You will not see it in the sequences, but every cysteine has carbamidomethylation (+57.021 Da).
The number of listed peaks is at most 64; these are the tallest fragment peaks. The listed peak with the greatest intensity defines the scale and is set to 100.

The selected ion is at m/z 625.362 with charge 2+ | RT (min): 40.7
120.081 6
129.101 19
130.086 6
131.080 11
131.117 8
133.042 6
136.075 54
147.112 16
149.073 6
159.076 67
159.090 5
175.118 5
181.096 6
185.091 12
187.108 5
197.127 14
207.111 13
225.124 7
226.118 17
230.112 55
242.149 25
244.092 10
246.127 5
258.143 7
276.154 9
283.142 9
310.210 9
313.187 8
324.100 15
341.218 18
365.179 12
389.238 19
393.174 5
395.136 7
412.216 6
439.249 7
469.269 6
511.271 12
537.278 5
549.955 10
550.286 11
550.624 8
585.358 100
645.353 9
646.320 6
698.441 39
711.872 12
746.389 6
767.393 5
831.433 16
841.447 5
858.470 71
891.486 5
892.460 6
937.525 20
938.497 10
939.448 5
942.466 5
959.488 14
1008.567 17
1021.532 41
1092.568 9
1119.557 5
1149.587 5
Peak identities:
* 147.112 = y1 +K
* 341.218 = y3 +PP
* 937.525 = y9
* 469.269 = y9++
* 1008.567 = y10 +A
* 242.149 = b2 +LQ
* 313.187 = b3 +A
* 129.101 = y1-H2O
* 130.086 = y1-NH3
* 225.124 = b2-NH3
* 891.486 = b9-H2O
Peptide call: LQAPTGLDLPPK (90%)
Mods: none; Chemical formula: C57H96N14O17; Calculated monoisotopic mass: 1248.7078 Da; Intensity explained: 15%; Bonds covered: 4 of 11; Organism: Caenorhabditis elegans; Neutral mass: 1248.709 Da

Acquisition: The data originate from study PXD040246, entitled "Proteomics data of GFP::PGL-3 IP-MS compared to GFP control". Species sampled: Caenorhabditis elegans. Sample conditions: material: embryos; treatment: heat stress (26 °C); extract: GFP-Trap immunoprecipitation. The digestion used trypsin. Mass spectrometer: Orbitrap Exploris 480. Fragmentation method: HCD.